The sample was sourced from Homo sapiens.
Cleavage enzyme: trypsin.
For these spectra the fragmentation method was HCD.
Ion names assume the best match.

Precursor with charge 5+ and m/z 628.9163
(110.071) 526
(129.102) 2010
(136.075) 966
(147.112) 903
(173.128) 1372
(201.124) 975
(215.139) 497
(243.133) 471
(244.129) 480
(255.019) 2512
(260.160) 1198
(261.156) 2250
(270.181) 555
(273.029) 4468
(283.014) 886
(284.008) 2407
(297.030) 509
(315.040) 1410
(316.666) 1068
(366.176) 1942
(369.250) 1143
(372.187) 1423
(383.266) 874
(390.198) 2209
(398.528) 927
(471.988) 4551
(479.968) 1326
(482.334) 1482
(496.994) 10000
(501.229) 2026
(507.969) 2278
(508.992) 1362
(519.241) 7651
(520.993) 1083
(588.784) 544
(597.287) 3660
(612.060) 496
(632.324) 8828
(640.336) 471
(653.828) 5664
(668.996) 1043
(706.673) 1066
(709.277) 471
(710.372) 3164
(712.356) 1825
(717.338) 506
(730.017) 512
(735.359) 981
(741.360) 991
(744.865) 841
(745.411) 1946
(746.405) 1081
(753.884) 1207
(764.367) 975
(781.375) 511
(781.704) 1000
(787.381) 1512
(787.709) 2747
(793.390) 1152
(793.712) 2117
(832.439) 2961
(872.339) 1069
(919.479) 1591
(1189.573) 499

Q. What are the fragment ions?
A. 147.11 (y1), 261.16 (y2), 390.20 (y3), 519.24 (y4), 632.32 (y5), 316.67 (y5++), 745.41 (y6), 832.44 (y7), 919.48 (y8), 366.18 (b3), 597.29 (b10++), 398.53 (b10+++), 653.83 (b11++), 710.37 (b12++), 753.88 (b13++), 712.36 (b18+++), 741.36 (b19+++), 129.10 (y1-H2O), 244.13 (y2-NH3), 372.19 (y3-H2O), 501.23 (y4-H2O), 1189.57 (b21-H2O++), 201.12 (a2), 215.14 (int(LT)), 243.13 (int(LE)), 110.07 (imm H)

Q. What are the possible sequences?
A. IDHLTNNRNDLISKEEQNSSSLLEENK (almost certain)

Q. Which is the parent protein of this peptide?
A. AT-rich interactive domain-containing protein 4B (ARID4B, Q4LE39), residues 738 to 764.